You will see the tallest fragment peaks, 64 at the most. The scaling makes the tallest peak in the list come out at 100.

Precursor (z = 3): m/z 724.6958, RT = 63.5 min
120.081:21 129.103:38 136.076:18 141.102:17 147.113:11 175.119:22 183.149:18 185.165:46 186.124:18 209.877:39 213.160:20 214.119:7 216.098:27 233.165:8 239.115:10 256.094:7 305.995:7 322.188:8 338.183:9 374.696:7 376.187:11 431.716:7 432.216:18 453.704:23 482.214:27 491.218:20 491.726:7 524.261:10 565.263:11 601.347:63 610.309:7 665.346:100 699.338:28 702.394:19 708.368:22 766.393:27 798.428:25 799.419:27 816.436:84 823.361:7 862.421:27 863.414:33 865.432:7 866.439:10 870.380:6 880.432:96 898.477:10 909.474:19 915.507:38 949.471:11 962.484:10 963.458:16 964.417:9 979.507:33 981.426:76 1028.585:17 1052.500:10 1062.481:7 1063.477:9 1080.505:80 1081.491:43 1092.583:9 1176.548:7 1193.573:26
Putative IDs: {"K(cam)TYDSGNTGVLVNTPVM(ox)FR": "35%", "(cam)-KTYDSGNTGVLVNTPVM(ox)FR": "35%", "KTYD(cam)SGNTGVLVNTPVM(ox)FR": "10%", "another sequence or form": "20%"}
Too few site-determining ions to place the modification firmly.
Observed mass: 2171.066 Da
Ions assigned for the leading candidate: 175.119 = y1, 322.188 = y2, 665.346 = y5, 766.393 = y6, 880.432 = y7, 979.507 = y8, 1092.583 = y9, 565.263 = b4, 823.361 = b7, 981.426 = b9, 491.218 = b9++, 1080.505 = b10, 1193.573 = b11, 601.347 = y5-CH4SO, 702.394 = y6-CH4SO, 374.696 = y6-H2O++, 816.436 = y7-CH4SO, 862.421 = y7-H2O, 863.414 = y7-NH3, 431.716 = y7-H2O++, 915.507 = y8-CH4SO, 962.484 = y8-NH3, 1028.585 = y9-CH4SO, 453.704 = b8-H2O++, 482.214 = b9-H2O++, 1062.481 = b10-H2O, 1063.477 = b10-NH3, 1176.548 = b11-NH3, 1052.500 = a10, 185.165 = int VL-CO, 186.124 = int VN-CO, 213.160 = int VL, 214.119 = int VN, 216.098 = int NT, 120.081 = immonium F, 136.076 = immonium Y

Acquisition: The sample was obtained from Clostridioides difficile 630. Proteolysis was carried out with trypsin. Precursors were fragmented using HCD; instrument: Q Exactive HF.